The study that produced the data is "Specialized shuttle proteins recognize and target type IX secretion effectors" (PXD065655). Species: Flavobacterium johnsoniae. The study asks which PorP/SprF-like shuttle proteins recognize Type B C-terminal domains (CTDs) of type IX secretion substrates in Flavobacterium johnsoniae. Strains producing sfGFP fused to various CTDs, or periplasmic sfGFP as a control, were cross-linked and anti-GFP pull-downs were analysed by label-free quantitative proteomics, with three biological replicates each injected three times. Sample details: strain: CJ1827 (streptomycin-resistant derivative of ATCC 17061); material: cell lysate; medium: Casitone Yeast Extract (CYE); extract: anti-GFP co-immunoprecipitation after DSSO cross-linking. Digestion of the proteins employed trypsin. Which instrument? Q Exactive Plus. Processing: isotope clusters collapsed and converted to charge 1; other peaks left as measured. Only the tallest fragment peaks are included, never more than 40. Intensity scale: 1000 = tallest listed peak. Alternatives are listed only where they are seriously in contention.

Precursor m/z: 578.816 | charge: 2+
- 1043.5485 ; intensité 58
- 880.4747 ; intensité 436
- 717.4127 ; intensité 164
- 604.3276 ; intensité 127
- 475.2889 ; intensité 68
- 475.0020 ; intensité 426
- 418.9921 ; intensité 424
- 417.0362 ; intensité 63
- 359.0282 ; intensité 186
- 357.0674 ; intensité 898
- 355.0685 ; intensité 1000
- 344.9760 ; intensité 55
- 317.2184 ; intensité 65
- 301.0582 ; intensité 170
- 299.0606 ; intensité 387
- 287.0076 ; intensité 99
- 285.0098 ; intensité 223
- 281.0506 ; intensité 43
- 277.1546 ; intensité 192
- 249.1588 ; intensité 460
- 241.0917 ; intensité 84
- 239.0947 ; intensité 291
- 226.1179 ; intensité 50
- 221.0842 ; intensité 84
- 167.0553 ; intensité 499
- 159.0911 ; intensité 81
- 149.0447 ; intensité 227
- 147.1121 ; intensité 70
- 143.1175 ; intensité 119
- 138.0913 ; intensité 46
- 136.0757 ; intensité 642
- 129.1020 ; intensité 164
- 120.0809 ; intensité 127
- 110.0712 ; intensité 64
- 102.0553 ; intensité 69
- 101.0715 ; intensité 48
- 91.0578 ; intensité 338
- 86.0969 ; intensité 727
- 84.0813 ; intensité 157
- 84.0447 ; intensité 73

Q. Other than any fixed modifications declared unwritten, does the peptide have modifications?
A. No modifications to list.

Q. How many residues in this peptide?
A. Its length is 10 residues.

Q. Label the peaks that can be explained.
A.
m/z 84.0447: immonium E-H2O
m/z 84.0813: immonium K-NH3
m/z 86.0969: immonium L/I
m/z 102.0553: immonium E
m/z 129.1020: y1-H2O+
m/z 136.0757: immonium Y
m/z 147.1121: y1+
m/z 249.1588: a2+
m/z 277.1546: b2+
m/z 317.2184: y3+
m/z 475.2889: y5+
m/z 604.3276: y6+
m/z 717.4127: y7+
m/z 880.4747: y8+
m/z 1043.5485: y9+

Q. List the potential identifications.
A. IYYLEGTLGK, probability 99%

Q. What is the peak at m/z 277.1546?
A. Ion: b2+. m/z: 277.1546. Corresponds to the first 2 residues (IY), charge 1+.

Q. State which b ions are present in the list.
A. b2.